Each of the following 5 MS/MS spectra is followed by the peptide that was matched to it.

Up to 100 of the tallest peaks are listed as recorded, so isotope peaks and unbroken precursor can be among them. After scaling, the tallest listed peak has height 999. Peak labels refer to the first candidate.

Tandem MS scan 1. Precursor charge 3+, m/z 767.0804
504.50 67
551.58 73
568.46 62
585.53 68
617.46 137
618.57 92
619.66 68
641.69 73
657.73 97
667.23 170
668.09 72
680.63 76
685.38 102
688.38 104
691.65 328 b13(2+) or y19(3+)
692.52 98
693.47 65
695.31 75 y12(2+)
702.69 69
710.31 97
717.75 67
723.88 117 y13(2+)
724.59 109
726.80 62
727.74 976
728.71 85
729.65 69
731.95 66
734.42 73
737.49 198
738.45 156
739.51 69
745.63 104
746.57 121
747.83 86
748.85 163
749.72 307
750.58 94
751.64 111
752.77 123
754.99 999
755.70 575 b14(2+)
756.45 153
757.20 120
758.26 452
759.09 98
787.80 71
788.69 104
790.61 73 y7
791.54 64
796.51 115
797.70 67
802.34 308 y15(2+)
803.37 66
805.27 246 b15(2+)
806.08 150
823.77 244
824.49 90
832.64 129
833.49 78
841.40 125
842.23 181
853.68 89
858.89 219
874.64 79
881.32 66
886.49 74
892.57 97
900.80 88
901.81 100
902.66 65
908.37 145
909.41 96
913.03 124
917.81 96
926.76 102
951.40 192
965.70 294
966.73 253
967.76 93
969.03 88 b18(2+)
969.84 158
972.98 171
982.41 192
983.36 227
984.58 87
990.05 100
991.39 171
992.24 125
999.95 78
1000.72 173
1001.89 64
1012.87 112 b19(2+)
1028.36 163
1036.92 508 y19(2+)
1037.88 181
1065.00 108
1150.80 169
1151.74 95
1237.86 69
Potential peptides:
1. NIQEVLGVGDKLDQVSQLSTR: 99%
Mods: none
Formula: C97H167N29O35
Monoisotopic mass: 2298.2179 Da
Protein's organism: Selaginella moellendorffii

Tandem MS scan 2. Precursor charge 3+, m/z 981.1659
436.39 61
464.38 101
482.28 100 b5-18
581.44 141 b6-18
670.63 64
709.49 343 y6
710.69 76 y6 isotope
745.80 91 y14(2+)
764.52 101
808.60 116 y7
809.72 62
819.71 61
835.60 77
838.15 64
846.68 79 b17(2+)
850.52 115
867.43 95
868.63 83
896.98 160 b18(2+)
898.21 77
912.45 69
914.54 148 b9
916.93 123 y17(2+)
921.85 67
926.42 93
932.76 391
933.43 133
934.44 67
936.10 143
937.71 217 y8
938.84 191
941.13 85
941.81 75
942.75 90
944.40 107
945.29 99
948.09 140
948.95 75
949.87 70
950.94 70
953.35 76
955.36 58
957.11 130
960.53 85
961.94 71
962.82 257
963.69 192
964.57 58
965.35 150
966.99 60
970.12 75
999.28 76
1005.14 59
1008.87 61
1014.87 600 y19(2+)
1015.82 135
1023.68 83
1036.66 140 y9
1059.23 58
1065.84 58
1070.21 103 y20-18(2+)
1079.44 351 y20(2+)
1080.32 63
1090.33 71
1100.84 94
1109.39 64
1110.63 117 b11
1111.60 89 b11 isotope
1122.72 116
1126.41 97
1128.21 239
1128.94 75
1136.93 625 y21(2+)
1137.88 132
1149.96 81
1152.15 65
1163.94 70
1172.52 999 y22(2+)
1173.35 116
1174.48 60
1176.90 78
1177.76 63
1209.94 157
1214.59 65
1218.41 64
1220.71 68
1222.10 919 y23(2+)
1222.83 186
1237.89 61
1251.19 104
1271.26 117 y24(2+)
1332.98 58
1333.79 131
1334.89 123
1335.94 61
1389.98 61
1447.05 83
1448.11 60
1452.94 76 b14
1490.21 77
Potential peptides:
1. EPSSVVADEPVVDQPAATLVEVPEQHAK: 99%
Mods: none
Formula: C128H205N33O46
Monoisotopic mass: 2940.4716 Da
Protein's organism: Selaginella moellendorffii

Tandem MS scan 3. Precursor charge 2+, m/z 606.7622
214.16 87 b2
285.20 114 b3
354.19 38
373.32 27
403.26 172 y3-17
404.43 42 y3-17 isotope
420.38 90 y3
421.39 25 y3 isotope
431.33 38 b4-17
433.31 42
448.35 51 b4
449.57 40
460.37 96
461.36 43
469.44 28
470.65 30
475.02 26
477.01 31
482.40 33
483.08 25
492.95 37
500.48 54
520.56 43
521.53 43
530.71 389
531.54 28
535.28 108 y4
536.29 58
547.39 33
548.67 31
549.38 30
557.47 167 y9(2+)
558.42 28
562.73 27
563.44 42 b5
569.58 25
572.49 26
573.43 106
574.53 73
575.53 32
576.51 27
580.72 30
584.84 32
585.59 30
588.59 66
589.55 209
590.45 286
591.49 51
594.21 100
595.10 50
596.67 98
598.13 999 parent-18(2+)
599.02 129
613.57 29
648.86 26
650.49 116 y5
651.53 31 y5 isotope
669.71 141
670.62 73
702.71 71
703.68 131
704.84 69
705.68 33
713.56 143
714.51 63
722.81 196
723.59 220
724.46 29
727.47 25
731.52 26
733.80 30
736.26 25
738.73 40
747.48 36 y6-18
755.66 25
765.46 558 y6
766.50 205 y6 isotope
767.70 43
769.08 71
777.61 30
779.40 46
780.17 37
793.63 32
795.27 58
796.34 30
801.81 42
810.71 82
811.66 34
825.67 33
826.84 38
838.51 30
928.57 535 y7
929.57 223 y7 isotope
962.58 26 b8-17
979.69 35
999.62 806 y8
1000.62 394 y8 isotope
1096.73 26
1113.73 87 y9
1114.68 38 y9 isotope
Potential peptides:
1. VNAYDDDWSK: 99%
Mods: none
Formula: C53H73N13O20
Monoisotopic mass: 1211.5095 Da
Protein's organism: Selaginella moellendorffii

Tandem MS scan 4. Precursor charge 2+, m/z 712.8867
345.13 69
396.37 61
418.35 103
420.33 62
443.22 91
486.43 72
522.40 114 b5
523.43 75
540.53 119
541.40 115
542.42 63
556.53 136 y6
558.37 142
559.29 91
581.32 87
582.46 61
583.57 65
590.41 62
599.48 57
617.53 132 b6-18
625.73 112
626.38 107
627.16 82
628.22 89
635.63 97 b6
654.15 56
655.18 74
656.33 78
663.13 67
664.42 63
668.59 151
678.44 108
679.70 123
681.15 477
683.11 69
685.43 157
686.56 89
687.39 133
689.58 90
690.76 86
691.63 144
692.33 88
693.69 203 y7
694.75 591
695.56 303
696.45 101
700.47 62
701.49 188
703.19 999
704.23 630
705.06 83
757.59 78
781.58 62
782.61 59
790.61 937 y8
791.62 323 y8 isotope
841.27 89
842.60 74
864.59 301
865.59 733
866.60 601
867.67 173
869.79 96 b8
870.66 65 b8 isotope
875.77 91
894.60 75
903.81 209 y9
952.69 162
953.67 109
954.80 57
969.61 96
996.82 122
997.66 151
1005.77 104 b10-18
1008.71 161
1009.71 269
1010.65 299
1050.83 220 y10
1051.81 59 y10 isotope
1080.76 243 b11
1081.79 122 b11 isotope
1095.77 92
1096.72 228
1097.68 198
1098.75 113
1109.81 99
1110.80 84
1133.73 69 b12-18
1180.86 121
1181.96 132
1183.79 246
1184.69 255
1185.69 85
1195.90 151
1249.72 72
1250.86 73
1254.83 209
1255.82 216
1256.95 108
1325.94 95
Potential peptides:
1. SSTVFLPHGPGAVR: 95%
Mods: none
Formula: C64H101N19O18
Monoisotopic mass: 1423.7572 Da
Protein's organism: Selaginella moellendorffii

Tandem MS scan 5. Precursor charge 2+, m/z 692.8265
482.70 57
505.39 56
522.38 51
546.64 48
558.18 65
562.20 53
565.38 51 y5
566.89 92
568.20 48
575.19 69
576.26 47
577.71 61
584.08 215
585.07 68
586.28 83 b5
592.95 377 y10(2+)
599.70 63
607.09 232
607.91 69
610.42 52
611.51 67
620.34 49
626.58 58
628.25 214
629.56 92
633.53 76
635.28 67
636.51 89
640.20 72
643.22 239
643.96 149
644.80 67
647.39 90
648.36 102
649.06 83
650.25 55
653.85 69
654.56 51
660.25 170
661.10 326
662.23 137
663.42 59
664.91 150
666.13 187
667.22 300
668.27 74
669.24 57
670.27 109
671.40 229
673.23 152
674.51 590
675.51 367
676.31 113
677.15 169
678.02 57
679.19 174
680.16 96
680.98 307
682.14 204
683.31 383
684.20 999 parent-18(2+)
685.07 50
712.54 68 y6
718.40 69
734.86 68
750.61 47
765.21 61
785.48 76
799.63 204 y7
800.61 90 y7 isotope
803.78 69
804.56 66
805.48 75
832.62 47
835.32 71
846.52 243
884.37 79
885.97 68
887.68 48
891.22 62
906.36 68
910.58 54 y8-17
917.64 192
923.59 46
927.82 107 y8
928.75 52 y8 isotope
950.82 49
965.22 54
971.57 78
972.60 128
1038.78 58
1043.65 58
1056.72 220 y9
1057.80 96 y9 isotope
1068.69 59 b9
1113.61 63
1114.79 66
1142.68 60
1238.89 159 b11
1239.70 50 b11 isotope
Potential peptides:
1. SLQEQSM[Oxidation]TM[Oxidation]GLK: 99%
Mods: oxidation on M7 and oxidation on M9
Formula: C55H97N15O22S2
Monoisotopic mass: 1383.6374 Da

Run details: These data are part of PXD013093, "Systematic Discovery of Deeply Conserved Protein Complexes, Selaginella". Origin (species): Selaginella moellendorffii. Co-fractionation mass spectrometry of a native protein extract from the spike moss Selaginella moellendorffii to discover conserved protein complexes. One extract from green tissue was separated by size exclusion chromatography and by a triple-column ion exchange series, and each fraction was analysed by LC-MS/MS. The proteins were cleaved with trypsin. Measured on Orbitrap Fusion Lumos. Fragment m/z values are accurate only to about 0.5.